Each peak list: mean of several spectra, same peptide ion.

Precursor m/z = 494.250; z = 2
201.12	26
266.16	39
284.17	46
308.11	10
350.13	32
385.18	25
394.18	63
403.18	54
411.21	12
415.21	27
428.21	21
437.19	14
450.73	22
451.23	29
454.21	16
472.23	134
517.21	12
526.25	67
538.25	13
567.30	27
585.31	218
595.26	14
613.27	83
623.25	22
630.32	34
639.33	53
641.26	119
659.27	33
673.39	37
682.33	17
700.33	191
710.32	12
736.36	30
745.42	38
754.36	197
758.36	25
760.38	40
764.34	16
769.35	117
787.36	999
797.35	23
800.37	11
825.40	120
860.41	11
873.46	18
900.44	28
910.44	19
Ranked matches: {"SLSDLGMHK": "confident"}
Molecular formula: C41H70N12O14S | Calculated mass: 986.4855 Da | Matched intensity: 62% | Bond coverage: 7 of 8 | Order taken from the database: H8-K9
Fragment matches: [(284.17, "y2"), (415.21, "y3"), (472.23, "y4"), (585.31, "y5"), (700.33, "y6"), (787.36, "y7"), (394.18, "y7++"), (900.44, "y8"), (450.73, "y8++"), (201.12, "b2"), (403.18, "b4"), (266.16, "y2-H2O"), (454.21, "y4-H2O"), (682.33, "y6-H2O"), (769.35, "y7-H2O")]

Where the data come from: The sample is from Zea mays. Precursor fragmentation: CID.